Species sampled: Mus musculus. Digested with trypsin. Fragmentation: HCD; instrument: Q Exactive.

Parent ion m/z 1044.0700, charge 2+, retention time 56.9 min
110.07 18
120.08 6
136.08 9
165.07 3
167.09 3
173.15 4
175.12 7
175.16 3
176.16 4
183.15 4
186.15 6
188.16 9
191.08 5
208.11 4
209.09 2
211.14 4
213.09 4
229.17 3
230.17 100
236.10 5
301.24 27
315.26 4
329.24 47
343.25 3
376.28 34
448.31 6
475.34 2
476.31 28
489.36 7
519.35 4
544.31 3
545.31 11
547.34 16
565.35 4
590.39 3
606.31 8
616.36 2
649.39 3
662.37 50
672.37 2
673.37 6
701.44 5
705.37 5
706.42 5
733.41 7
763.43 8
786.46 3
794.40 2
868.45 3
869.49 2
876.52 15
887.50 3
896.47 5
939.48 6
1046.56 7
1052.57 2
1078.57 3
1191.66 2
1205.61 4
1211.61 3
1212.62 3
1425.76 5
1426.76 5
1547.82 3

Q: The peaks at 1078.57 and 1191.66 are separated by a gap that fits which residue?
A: A difference of 113.09 is observed; it matches leucine or isoleucine (L/I), residue mass 113.08.

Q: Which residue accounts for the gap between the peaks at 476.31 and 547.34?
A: The residue mass of alanine (A) is 71.04, which matches the gap of 71.03.

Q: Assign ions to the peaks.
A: 230.17 = whole tag; 662.37 = b4; 329.24 = b1; 376.28 = y1; 476.31 = b2; 301.24 = a1; 547.34 = b3; 876.52 = y6; 136.08 = Y immonium; 763.43 = y5; 733.41 = b5; 489.36 = y2; 448.31 = a2; 120.08 = F immonium; 706.42 = y4; 1426.76 = y11 M+1; 1425.76 = y11; 896.47 = b6; 519.35 = a3; 1078.57 = y8; 1212.62 = b9 M+1; 649.39 = y3; 1211.61 = b9; 1191.66 = y9

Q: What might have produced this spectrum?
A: (tmt)-VFAN(deam)AYLSDLGGC(cam)IK(tmt)
Est. probability: 0.99
Not ruled out: none in contention